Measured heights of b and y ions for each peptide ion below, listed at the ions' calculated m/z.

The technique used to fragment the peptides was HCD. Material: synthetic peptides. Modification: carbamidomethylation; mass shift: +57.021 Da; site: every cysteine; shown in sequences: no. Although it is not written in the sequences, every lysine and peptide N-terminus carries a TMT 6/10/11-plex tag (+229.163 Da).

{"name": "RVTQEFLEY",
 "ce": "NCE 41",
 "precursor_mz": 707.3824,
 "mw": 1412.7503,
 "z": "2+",
 "productMz": [422.248, 843.489, 495.782, 990.557, 182.081, 357.727, 714.446, 386.271, 586.387, 552.324, 1103.641],
 "I": [100, 69, 32, 26, 23, 14, 13, 10, 10, 4, 3],
 "label": ["b5 2+", "b5", "b6 2+", "b6", "y1", "b4 2+", "b4", "b1", "b3", "b7 2+", "b7"]}

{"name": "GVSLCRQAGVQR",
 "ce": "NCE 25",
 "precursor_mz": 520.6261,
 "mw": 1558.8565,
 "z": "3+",
 "productMz": [693.380, 175.119, 451.758, 629.350],
 "I": [100, 33, 33, 33],
 "label": ["b11 2+", "y1", "b6 2+", "b10 2+"]}

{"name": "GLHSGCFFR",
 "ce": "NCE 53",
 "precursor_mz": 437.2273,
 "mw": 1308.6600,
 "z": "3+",
 "productMz": [287.192, 400.276, 175.119, 322.187, 269.171, 469.256, 312.687, 537.335],
 "I": [100, 31, 17, 4, 3, 2, 1, 1],
 "label": ["b1", "b2", "y1", "y2", "b3 2+", "y3", "b4 2+", "b3"]}

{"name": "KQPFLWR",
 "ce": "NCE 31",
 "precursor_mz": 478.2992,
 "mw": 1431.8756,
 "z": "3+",
 "productMz": [536.850, 175.119, 358.247, 480.308, 294.218, 629.889, 718.404, 846.462, 359.705, 361.198, 474.282, 406.773, 621.351, 1072.692],
 "I": [100, 85, 85, 47, 40, 34, 29, 10, 5, 5, 5, 4, 4, 3],
 "label": ["b5 2+", "y1", "b2 2+", "b4 2+", "b1 2+", "b6 2+", "y5", "y6", "y5 2+", "y2", "y3", "b3 2+", "y4", "b5"]}

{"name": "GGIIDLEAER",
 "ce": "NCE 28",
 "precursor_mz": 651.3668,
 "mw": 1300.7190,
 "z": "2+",
 "productMz": [685.408, 617.325, 175.119, 375.199, 927.535, 1127.615, 457.297, 570.381, 798.492, 998.572, 732.352, 845.436, 287.192, 1015.542, 304.162, 344.213, 504.241, 958.520],
 "I": [100, 94, 38, 31, 25, 15, 10, 10, 8, 8, 5, 5, 4, 3, 2, 2, 2, 2],
 "label": ["b5", "y5", "y1", "y3", "b7", "b9", "b3", "b4", "b6", "b8", "y6", "y7", "b1", "y9", "y2", "b2", "y4", "y8"]}

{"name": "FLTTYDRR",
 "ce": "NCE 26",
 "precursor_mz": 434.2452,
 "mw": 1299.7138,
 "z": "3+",
 "productMz": [166.114, 970.508, 490.323, 175.119, 591.370, 563.808, 377.239, 692.418, 223.627, 331.220, 305.159, 355.683, 446.247, 462.749, 609.310, 406.206, 855.481],
 "I": [100, 36, 18, 13, 13, 11, 10, 9, 6, 6, 5, 4, 4, 4, 3, 2, 2],
 "label": ["y2 2+", "b6", "b2", "y1", "b3", "b7 2+", "b1", "b4", "y3 2+", "y2", "y4 2+", "y5 2+", "y3", "y7 2+", "y4", "y6 2+", "b5"]}